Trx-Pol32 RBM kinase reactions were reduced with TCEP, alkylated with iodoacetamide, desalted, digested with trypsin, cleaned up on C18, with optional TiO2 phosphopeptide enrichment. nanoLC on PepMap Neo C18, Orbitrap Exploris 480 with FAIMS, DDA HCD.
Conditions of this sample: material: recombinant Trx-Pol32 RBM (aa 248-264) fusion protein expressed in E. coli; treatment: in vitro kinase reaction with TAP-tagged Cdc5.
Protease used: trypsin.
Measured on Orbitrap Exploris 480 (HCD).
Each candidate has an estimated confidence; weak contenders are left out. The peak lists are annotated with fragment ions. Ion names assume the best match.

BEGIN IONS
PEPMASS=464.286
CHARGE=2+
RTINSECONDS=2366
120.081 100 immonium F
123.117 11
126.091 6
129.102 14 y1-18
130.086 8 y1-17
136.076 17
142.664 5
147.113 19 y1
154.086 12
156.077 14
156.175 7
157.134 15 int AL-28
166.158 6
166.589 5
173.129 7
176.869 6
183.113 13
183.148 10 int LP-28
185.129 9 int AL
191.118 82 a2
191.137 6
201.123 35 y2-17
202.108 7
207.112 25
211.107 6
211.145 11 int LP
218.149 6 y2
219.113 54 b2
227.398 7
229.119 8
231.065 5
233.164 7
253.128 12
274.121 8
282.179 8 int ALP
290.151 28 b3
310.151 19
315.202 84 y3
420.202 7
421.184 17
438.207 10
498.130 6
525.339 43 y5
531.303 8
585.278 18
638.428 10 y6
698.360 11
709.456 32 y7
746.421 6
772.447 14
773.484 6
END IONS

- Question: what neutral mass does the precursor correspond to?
  (m/z − 1.00728) × 2 = 926.557 Da.

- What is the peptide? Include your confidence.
  AFALPLPAK (prob. 0.99)

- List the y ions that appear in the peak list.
  y1, y2, y3, y5, y6 and y7.